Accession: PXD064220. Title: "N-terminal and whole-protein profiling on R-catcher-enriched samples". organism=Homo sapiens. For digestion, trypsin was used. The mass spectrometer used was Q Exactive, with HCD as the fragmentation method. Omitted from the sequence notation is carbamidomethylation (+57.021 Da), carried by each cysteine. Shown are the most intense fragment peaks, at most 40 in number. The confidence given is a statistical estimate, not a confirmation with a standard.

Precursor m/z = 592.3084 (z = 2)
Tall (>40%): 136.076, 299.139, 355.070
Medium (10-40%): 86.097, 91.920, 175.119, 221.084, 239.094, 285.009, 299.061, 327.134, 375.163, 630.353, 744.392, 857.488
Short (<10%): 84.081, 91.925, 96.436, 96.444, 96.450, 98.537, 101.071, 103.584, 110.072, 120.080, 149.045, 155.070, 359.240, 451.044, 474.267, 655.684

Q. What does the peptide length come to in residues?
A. Length: 10 residues.

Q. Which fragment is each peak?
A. 175.12: y1 | 359.24: y3 | 474.27: y4 | 630.35: y6 | 744.39: y7 | 857.49: y8 | 327.13: b2 | 299.14: a2 | 86.10: Imm-L/I | 136.08: Imm-Y

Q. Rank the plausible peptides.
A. YYLNGVDALR (confidence 99%)

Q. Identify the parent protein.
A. N-alpha-acetyltransferase 30 (NAA30, Q147X3), residues 347 to 356.

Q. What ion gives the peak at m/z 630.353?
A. The peak at m/z 630.353 is y6: the last 6 residues (GVDALR), charge 1+.

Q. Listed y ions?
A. y1, y3, y4, y6, y7 and y8.

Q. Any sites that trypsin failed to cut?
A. Zero missed sites.